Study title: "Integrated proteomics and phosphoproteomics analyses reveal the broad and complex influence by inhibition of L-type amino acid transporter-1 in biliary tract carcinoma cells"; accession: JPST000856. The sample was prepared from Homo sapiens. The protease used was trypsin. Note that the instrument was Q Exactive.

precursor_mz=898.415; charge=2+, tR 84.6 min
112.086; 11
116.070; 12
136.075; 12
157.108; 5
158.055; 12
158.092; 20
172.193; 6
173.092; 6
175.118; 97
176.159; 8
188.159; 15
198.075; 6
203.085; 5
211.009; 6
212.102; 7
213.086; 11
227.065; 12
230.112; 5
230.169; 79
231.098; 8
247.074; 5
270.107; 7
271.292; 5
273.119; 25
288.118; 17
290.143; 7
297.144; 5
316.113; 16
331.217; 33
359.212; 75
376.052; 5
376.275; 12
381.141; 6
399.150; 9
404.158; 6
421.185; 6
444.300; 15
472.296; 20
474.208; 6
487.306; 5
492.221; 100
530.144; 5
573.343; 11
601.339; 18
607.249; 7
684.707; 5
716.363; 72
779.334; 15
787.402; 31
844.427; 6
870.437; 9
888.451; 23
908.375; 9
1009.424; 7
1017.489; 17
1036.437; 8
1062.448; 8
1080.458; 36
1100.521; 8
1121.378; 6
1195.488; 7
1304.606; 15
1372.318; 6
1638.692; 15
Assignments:
175.118 → y1 +R
290.143 → y2 +N[Deamidated]
421.185 → y3 +M
492.221 → y4 +A
607.249 → y5 +D
779.334 → y7 +TA
908.375 → y8 +E
1009.424 → y9 +T
1080.458 → y10 +A
1195.488 → y11 +D
359.212 → b1 +[TMT6plex]-E
472.296 → b2 +L
601.339 → b3 +E
716.363 → b4 +D
787.402 → b5 +A
888.451 → b6 +T
1017.489 → b7 +E
1304.606 → b10 +TAD
157.108 → y1-H2O
158.092 → y1-NH3
273.119 → y2-NH3
404.158 → y3-NH3
474.208 → y4-H2O
1062.448 → y10-H2O
870.437 → b6-H2O
1100.521 → b8-H2O
331.217 → a1
444.300 → a2
573.343 → a3
173.092 → internal-AT
203.085 → internal-AM
213.086 → internal-TE-H2O
231.098 → internal-TE
247.074 → internal-MN[Deamidated]
270.107 → internal-DAT-H2O
288.118 → internal-DAT
316.113 → internal-EDA
112.086 → imm R-NH3
230.169 → intact tag
Match: [TMT6plex]-ELEDATETADAMN[Deamidated]R [confident, 99%]
Chemical formula: C69[13C]4H119N18[15N]O31S
Monoisotopic mass: 1794.8145 Da
Bonds covered: 12 of 13
Species: Homo sapiens
Measured neutral mass: 1794.815 Da
Residues the ladder does not order: T8-A9